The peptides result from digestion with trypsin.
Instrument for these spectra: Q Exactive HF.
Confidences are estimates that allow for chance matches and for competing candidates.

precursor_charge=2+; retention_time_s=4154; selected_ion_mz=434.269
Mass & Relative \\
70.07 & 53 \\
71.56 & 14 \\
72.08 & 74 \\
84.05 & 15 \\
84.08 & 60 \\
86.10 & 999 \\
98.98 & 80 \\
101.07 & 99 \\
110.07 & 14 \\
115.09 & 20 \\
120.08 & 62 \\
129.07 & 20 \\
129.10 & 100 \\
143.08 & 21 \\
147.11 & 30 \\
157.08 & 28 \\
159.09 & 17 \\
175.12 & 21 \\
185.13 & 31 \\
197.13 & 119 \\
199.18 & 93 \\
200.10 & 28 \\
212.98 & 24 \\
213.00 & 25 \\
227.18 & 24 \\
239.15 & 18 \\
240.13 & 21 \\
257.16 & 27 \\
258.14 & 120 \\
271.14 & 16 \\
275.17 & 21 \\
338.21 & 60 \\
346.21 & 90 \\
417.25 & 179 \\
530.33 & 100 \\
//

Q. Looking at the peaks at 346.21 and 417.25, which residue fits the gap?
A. The interval measures 71.04 and matches alanine (A), residue mass 71.04.

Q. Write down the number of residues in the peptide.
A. The peptide has 8 residues.

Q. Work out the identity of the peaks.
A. 147.11 y1 | 275.17 y2 | 346.21 y3 | 417.25 y4 | 530.33 y5 | 338.21 b3 | 129.10 y1-H2O | 257.16 y2-H2O | 258.14 y2-NH3 | 84.05 a1 | 197.13 a2 | 115.09 AA-CO internal | 143.08 AA internal | 185.13 LA internal | 199.18 IL-CO internal | 200.10 AQ internal | 227.18 IL internal | 271.14 AAQ internal | 84.08 imm. K-NH3 | 86.10 imm. L/I | 101.07 imm. Q

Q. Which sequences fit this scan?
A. [-17.0265]-QILLAAQK
P(correct): 99%

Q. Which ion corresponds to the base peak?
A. m/z 86.10 corresponds to imm. L/I, i.e. the immonium ion of leucine or isoleucine.

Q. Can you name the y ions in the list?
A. y1, y2, y3, y4 and y5.

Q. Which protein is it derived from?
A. Lon protease (lon, A0A1I7NGD9, Hyphomicrobium facile), residues 55 to 62 (other genes whose proteins hold it: 1).